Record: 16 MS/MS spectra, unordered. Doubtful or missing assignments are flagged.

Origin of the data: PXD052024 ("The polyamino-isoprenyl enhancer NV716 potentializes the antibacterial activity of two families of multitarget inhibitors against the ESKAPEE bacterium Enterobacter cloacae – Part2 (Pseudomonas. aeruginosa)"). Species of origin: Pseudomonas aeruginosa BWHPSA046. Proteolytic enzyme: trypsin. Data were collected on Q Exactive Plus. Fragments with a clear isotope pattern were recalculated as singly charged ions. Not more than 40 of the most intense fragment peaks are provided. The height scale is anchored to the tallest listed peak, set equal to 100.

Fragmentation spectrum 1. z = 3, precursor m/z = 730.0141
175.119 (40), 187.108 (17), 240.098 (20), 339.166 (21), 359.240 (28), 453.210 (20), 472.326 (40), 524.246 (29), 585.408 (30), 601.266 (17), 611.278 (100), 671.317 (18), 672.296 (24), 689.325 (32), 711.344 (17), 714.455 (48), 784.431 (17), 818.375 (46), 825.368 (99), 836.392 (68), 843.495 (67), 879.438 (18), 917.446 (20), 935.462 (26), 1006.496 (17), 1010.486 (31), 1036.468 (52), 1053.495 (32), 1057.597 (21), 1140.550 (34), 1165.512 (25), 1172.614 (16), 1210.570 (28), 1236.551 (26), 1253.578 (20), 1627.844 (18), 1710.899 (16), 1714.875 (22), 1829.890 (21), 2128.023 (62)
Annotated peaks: y1 (175.119); y3 (453.210); y4 (524.246); y5 (611.278); y7 (825.368); y9 (1053.495); y11 (1253.578); b6 (689.325); b7 (836.392); b8 (935.462); b9 (1006.496); y9-NH3 (1036.468); y10-NH3 (1165.512); y11-NH3 (1236.551); b2-NH3 (240.098); b3-NH3 (339.166); b5-NH3 (601.266); b6-H2O (671.317); b6-NH3 (672.296); b7-H2O (818.375); b8-H2O (917.446); VS internal (187.108)
Proposed sequence: QQVFDAFVAEGK(carb)DVSAYDR (strong)
Monoisotopic mass: 2187.0233 Da | Share of listed intensity explained: 59% | From protein: Isocitrate lyase (PA2634, Q9I0K4) | Residues whose order the peaks leave open: Q1-A6, G11-K12, D13-V14, Y17-D18

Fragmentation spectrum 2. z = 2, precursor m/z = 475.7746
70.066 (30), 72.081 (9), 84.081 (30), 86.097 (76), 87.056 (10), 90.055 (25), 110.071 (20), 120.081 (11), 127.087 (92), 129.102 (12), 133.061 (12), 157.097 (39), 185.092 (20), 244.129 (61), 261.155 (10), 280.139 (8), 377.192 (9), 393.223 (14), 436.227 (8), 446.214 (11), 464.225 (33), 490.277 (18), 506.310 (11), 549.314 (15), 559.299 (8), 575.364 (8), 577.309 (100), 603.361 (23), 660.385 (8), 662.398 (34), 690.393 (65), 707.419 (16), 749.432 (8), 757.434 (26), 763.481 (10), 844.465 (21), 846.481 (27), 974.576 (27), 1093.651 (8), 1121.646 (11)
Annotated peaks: y1 (90.055); y2 (261.155); b2 (185.092); b5 (464.225); b6 (577.309); b7 (690.393); y2-NH3 (244.129); y7-NH3 (749.432); y8-NH3 (846.481); b5-H2O (446.214); b6-H2O (559.299); b8-NH3 (844.465); a2 (157.097); a5 (436.227); a6 (549.314); a7 (662.398); AAH internal (280.139); PAAH internal (377.192); AAHI internal (393.223); PAAHI internal (490.277); PAAHII internal (603.361); imm. P (70.066); imm. L/I (86.097); imm. H (110.071)
Proposed sequence: SPAAHIIK(carb)A (strong)
Monoisotopic mass: 949.5345 Da | Share of listed intensity explained: 69% | From protein: UDP-N-acetyl-D-glucosamine 6-dehydrogenase (wbpA, G3XD94) | Residues whose order the peaks leave open: S1-P2, A3-H5

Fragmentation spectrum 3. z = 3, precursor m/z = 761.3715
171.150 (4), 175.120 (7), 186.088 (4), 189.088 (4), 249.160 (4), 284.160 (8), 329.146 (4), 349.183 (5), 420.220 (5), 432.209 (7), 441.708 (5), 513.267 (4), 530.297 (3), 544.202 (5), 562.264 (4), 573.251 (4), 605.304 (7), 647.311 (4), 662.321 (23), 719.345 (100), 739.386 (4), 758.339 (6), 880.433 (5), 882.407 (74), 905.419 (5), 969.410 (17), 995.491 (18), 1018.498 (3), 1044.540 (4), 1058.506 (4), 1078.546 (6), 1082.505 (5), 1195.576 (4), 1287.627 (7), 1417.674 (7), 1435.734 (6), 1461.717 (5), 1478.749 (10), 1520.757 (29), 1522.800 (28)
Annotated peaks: y1 (175.120); y3 (349.183); y4 (420.220); y6 (605.304); y7 (662.321); y8 (719.345); y9 (882.407); y9(2+) (441.708); y10 (995.491); b2 (189.088); b5 (530.297); b12 (1287.627); b3-H2O (284.160); b5-NH3 (513.267); GQ internal (186.088)
Proposed sequence: TSLGK(carb)TIQDDGQLYGGGQASSR (weak)

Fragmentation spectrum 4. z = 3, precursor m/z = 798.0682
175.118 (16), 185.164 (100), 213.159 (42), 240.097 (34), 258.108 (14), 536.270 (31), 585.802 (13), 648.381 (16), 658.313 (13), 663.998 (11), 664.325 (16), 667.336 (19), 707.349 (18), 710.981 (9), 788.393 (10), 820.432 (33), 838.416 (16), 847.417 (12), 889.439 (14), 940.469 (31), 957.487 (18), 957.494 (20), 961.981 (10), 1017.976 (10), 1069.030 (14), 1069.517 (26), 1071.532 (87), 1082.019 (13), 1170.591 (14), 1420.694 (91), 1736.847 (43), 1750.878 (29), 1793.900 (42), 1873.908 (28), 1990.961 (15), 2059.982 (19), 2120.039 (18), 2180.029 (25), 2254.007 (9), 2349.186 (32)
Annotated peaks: y1 (175.118); y6 (648.381); y8 (820.432); y9 (957.487); y11 (1071.532); y11(2+) (536.270); y12 (1170.591); y12(2+) (585.802); y13(2+) (667.336); y14 (1420.694); y17 (1793.900); y20 (2180.029); b2 (213.159); y9-NH3 (940.469); y16-NH3(2+) (838.416); a2 (185.164); EQ-H2O internal (240.097); EQ internal (258.108)
Proposed sequence: LVEQETTK(carb)SYVGGHGDALFAAR (moderate)

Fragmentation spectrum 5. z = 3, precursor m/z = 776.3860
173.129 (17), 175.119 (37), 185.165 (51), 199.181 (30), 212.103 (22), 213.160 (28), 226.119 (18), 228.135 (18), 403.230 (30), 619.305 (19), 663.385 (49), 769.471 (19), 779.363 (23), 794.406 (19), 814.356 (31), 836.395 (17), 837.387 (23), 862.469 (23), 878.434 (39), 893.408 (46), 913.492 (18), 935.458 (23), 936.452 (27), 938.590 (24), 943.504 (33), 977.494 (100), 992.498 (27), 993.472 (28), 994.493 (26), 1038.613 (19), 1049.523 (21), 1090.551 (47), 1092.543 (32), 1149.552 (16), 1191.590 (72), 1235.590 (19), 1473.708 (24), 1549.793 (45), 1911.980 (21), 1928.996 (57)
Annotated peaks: y1 (175.119); b8 (878.434); b9 (993.472); b11 (1149.552); b15 (1549.793)
Proposed sequence: GIAHELEQDGVSILSTASSAEGR (very weak); or FTGEGSFTVDQC(cam)RQILAEIR (very weak)

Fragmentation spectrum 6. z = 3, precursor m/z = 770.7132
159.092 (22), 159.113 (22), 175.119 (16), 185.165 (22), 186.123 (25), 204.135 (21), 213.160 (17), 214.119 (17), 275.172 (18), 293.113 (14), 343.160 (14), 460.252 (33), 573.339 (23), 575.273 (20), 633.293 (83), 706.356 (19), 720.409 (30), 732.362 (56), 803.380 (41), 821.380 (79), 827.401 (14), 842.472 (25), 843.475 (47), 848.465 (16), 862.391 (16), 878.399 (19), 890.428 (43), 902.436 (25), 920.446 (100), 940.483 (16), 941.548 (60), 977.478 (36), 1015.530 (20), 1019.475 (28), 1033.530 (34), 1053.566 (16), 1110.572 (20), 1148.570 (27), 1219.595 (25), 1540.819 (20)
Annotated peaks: none made
Proposed sequence: not identified

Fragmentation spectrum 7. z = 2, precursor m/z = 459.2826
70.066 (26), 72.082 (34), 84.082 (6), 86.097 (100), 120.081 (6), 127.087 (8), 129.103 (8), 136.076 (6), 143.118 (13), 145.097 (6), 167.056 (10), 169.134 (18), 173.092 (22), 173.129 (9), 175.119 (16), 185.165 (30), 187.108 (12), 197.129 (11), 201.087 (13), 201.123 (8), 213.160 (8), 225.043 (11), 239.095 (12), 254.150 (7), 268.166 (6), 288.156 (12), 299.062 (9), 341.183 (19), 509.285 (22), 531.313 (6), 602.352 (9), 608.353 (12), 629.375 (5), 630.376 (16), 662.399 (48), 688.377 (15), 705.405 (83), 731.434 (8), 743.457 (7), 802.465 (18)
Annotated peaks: y1 (175.119); y3 (509.285); y4 (608.353); y5 (705.405); b2 (213.160); y5-NH3 (688.377); a2 (185.165); PV-CO internal (169.134); PV internal (197.129); imm. P (70.066); imm. V (72.082); imm. L/I (86.097); imm. Y (136.076)
Proposed sequence: VLPVYK(carb)R (strong)
Monoisotopic mass: 916.5494 Da | Share of listed intensity explained: 55% | From protein: Carbamoyl phosphate synthase large chain (carB, P38100) | Residues whose order the peaks leave open: V1-L2, Y5-K6

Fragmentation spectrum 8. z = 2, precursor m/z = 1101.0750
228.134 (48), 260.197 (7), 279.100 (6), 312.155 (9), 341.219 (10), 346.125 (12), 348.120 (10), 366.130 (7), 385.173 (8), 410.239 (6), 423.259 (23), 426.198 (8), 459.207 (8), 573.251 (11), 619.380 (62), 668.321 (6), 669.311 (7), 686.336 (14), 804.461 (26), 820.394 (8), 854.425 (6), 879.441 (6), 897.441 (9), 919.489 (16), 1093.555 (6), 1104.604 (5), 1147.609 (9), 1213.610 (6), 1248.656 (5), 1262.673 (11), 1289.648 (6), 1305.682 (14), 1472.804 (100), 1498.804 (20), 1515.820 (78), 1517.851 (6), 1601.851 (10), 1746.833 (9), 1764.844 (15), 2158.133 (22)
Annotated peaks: y2 (260.197); y3 (423.259); y5 (619.380); y7 (804.461); y8 (919.489); y10 (1147.609); y11 (1248.656); y12 (1305.682); y14 (1515.820); b2 (228.134); b3 (341.219); b6 (686.336); b4-H2O (410.239); b6-H2O (668.321); b6-NH3 (669.311); b8-NH3 (879.441); b11-H2O (1093.555); SEE internal (346.125); LSEE internal (459.207)
Proposed sequence: INLSEEPLGTGK(carb)DGQPVYLK (strong)
Monoisotopic mass: 2200.1376 Da | Share of listed intensity explained: 55% | From protein: Aconitate hydratase A (acnA, Q9I3F5) | Residues whose order the peaks leave open: I1-N2, S4-E6, P7-L8, G11-K12, G14-Q15, P16-V17, L19-K20

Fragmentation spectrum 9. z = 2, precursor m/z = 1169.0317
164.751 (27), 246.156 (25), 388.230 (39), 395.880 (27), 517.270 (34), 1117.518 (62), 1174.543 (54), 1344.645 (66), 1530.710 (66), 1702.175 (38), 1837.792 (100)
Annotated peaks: y2 (246.156); y4 (388.230); y5 (517.270); y10 (1117.518); y11 (1174.543); y13 (1344.645); y15 (1530.710); y18 (1837.792)
Proposed sequence: GVGQSAGSYGEGIGEID(cam)DAEAAAR (very weak); or GVGQSAGSYGEGIGEIDD(cam)AEAAAR (very weak); or GVGQSAGSYGEGIGE(cam)IDDAEAAAR (very weak)

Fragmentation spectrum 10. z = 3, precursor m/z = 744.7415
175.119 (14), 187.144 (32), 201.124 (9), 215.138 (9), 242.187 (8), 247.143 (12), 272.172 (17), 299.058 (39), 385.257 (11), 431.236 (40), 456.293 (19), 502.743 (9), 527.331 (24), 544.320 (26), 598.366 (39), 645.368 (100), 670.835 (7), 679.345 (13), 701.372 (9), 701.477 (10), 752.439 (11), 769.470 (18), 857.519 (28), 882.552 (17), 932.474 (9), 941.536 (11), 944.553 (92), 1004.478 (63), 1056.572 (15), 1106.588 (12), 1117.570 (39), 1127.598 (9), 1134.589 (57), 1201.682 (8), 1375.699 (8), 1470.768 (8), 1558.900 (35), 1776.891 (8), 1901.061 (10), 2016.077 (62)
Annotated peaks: y1 (175.119); y4 (431.236); y5 (544.320); y6 (645.368); y8 (857.519); y9 (944.553); b7 (701.372); b10 (1004.478); b10(2+) (502.743); b11 (1117.570); b13 (1375.699); b13-H2O(2+) (679.345); b14-H2O (1470.768); TL-CO internal (187.144); SL internal (201.124); TL internal (215.138)
Proposed sequence: ARPATGFSTDLK(carb)SLVTLGQAR (weak)

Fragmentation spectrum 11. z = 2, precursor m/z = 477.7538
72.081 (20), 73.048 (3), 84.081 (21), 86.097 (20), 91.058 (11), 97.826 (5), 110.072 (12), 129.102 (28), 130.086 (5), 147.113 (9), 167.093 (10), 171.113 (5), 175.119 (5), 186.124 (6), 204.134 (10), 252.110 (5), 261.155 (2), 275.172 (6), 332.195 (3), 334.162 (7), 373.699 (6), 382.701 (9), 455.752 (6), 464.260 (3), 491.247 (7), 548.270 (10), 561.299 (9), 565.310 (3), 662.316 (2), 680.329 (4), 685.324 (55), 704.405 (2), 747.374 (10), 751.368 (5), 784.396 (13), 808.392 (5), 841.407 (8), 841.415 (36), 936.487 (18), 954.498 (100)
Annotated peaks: y1 (147.113); y2 (204.134); y3 (275.172); y5 (491.247); y6 (685.324); y7 (784.396); y8 (841.415); b2 (171.113); b4 (464.260); b6 (680.329); b7 (751.368); b8 (808.392); y1-H2O (129.102); y1-NH3 (130.086); y2-H2O (186.124); y6-H2O(2+) (334.162); b6-H2O (662.316); prec (954.498); imm. V (72.081); imm. K-NH3 (84.081); imm. L/I (86.097); imm. H (110.072)
Proposed sequence: LGVH(cam)SEAGK (moderate)

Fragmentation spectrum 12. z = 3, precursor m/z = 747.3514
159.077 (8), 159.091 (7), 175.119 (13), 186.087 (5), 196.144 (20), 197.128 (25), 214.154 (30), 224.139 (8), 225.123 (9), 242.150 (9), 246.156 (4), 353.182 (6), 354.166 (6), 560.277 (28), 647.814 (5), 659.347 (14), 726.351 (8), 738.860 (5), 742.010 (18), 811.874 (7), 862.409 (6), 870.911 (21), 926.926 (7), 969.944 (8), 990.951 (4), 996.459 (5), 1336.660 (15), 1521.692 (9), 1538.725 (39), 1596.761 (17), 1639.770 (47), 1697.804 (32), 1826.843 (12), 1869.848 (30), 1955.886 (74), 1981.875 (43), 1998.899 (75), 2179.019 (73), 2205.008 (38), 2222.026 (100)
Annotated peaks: y1 (175.119); y9 (1336.660); y10(2+) (726.351); y11 (1538.725); y12 (1639.770); y13(2+) (870.911); y14 (1869.848); y15 (1998.899); b2 (242.150); y11-NH3 (1521.692); y12-NH3(2+) (811.874); y13-NH3(2+) (862.409); y14-NH3(2+) (926.926); y15-NH3 (1981.875); y15-H2O(2+) (990.951); b2-H2O (224.139); b2-NH3 (225.123); b3-H2O (353.182); b3-NH3 (354.166); a2 (214.154)
Proposed sequence: QIEETTSDYDREK(succ)LQER (weak)

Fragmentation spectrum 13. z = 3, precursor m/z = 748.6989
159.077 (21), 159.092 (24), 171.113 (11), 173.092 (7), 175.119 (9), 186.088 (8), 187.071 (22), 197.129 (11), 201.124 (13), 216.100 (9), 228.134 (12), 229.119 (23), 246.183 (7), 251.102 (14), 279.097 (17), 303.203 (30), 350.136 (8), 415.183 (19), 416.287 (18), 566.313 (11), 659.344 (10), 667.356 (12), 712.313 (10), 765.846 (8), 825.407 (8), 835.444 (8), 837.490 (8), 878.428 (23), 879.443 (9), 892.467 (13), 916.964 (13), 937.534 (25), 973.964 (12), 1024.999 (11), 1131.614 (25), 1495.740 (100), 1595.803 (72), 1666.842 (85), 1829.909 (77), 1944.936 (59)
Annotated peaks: y2 (246.183); y3 (303.203); y4 (416.287); y9 (937.534); y10 (1131.614); y10(2+) (566.313); y14 (1595.803); y15 (1666.842); y16 (1829.909); y17 (1944.936); b2 (187.071); b4 (415.183); y15-NH3(2+) (825.407); a2 (159.077); IG internal (171.113); AT internal (173.092); DI-CO internal (201.124); DI internal (229.119); DY-CO internal (251.102); DY internal (279.097); DYA internal (350.136)
Proposed sequence: ADIDYATYEAH(cam)TTYGVIGVK (strong)
Monoisotopic mass: 2243.0746 Da | Share of listed intensity explained: 65% | From protein: Small ribosomal subunit protein uS3 (rpsC, Q9HWE1) | Residues whose order the peaks leave open: A1-D2, T7-A10, T12-V16, V19-K20

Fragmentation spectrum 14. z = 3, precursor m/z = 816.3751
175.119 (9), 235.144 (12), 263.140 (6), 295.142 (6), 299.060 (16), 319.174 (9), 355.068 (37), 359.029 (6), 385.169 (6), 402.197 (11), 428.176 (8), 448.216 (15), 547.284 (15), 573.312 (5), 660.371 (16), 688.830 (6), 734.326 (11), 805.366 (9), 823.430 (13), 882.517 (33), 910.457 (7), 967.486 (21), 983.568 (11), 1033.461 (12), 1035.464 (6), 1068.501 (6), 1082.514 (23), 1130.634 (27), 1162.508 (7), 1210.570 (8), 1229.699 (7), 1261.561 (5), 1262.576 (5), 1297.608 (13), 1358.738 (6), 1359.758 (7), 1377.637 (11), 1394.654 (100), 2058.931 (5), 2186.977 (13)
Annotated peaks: y1 (175.119); y3 (319.174); y4 (448.216); y5 (547.284); y6 (660.371); y7 (823.430); y8 (910.457); y9 (967.486); y10 (1082.514); y11 (1210.570); y12 (1297.608); y13 (1394.654); y13-NH3 (1377.637); y13-H2O(2+) (688.830); b10-H2O (1035.464); PSQD internal (428.176)
Proposed sequence: FNSYAAQDGVPSQDGSYLVESGR (very strong)
Monoisotopic mass: 2446.1037 Da | Share of listed intensity explained: 51% | Residues whose order the peaks leave open: F1-V10, S21-G22

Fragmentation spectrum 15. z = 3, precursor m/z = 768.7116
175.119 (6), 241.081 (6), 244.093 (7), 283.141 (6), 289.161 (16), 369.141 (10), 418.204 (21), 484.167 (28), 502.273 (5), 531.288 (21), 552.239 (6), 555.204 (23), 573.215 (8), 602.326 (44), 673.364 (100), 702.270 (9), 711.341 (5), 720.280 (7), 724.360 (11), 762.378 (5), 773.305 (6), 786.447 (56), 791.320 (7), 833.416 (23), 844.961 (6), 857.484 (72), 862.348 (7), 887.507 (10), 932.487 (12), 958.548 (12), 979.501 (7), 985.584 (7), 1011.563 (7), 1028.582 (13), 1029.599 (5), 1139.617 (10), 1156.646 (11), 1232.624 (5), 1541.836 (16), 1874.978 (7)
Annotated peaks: y1 (175.119); y3 (289.161); y4 (418.204); y5 (531.288); y6 (602.326); y7 (673.364); y8 (786.447); y9 (857.484); y10 (1028.582); y11 (1156.646); b5 (573.215); b6 (720.280); b7 (791.320); y10-NH3 (1011.563); y11-NH3 (1139.617); b2-H2O (241.081); b3-H2O (369.141); b4-H2O (484.167); b5-H2O (555.204); b6-H2O (702.270); b7-H2O (773.305); QD internal (244.093)
Proposed sequence: EEQDAFAAASQQK(carb)AIAAIEGGR (strong)
Monoisotopic mass: 2303.1142 Da | Share of listed intensity explained: 76% | From protein: Acetyl-CoA acetyltransferase (atoB, Q9I2A8) | Residues whose order the peaks leave open: E1-A5, A8-Q11

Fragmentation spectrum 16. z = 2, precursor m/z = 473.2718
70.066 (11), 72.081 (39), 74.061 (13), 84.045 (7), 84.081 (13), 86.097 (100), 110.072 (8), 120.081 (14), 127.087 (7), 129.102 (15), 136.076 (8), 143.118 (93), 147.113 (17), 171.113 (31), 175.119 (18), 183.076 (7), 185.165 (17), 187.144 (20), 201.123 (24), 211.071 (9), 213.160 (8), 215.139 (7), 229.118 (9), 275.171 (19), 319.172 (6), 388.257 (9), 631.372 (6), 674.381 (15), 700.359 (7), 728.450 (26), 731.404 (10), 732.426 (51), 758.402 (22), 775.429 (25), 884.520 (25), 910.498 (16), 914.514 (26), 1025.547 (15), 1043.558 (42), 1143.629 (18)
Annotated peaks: y1 (147.113); y3 (275.171); y4 (388.257); y6 (674.381); y7 (775.429); b2 (171.113); y1-H2O (129.102); y2-NH3 (201.123); y7-NH3 (758.402); a2 (143.118); LT-CO internal (187.144); LT internal (215.139); imm. T (74.061); imm. K-NH3 (84.081); imm. L/I (86.097)
Proposed sequence: GLTDK(carb)IGAK (strong)
Monoisotopic mass: 944.5291 Da | Share of listed intensity explained: 51% | From protein: Enolase (eno, Q9HXZ5) | Residues whose order the peaks leave open: G1-L2, D4-K5, G7-A8